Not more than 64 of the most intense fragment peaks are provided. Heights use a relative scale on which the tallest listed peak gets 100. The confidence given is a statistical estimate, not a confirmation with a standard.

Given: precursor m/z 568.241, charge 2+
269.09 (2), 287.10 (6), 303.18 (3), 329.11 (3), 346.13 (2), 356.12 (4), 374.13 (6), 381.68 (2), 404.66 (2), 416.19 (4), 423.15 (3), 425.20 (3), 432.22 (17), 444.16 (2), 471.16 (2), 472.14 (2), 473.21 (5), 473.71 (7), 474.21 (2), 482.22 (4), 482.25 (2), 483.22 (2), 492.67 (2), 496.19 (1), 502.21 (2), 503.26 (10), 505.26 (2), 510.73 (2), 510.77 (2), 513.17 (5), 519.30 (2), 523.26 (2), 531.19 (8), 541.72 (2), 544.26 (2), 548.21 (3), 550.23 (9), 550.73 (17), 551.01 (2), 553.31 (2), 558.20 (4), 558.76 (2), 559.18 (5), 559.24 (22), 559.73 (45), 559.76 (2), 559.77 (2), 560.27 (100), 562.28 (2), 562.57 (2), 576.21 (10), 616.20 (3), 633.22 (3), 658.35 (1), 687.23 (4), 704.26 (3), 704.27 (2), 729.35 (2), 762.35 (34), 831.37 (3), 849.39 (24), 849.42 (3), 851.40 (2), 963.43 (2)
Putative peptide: DGNSW(ox)GAEQR, probability 90%
Modified residues: oxidation on W5
From protein: Galectin (LGALS2, A0A3Q1MK76)
Position in protein: 61-70
Measured neutral mass: 1134.467 Da
Peaks accounted for:
303.18	y2 +QR
432.22	y3 +E
503.26	y4 +A
560.27	y5 +G
762.35	y6 +W(ox)
381.68	y6 2+
849.39	y7 +S
425.20	y7 2+
963.43	y8 +N
482.22	y8 2+
510.73	y9 2+ +G
287.10	b3 +DGN
374.13	b4 +S
576.21	b5 +W(ox)
633.22	b6 +G
704.26	b7 +A
831.37	y7-H2O
416.19	y7-H2O 2+
473.21	y8-H2O 2+
473.71	y8-NH3 2+
502.21	y9-NH3 2+
269.09	b3-H2O
356.12	b4-H2O
558.20	b5-H2O
559.18	b5-NH3
616.20	b6-NH3
687.23	b7-NH3
346.13	a4
559.24	precursor-H2O 2+
559.73	precursor-NH3 2+

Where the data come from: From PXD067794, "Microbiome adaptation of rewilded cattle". The sample was sourced from Bos taurus. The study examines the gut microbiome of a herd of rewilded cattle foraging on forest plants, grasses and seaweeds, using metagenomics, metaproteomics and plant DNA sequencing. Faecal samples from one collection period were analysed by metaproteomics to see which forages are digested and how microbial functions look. The sample: material: feces; setting: rewilded free-ranging herd, forest and coastal foraging; extract: microbial cell protein, in-gel tryptic digest. Proteins were digested with trypsin. Acquisition was done on timsTOF Pro.